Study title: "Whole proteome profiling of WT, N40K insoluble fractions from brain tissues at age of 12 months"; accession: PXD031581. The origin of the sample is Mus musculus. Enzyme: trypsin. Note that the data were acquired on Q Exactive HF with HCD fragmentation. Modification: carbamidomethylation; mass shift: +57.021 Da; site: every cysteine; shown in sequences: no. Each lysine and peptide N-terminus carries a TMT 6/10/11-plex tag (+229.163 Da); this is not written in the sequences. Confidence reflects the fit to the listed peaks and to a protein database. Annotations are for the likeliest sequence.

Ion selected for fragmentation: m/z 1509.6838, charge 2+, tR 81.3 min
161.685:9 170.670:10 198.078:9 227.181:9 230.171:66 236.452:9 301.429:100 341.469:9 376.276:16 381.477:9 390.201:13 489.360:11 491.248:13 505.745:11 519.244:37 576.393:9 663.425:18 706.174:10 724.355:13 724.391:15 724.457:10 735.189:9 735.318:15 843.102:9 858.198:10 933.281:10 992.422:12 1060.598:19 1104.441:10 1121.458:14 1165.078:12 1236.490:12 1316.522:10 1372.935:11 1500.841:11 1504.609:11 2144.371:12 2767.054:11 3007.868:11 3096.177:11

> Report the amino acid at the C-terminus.
Residue: lysine (K).

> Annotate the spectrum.
376.276: y1
489.360: y2
576.393: y3
663.425: y4
1060.598: y7
390.201: b1
519.244: b2
735.318: b4
992.422: b6
1121.458: b7
1236.490: b8
1104.441: b7-NH3
491.248: a2
230.171: tag ion

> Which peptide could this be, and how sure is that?
CESEEQEDGGGCYDIPNWSSLK (confidence 99%)

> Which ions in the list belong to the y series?
y1, y2, y3, y4 and y7.

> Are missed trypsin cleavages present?
The peptide contains none.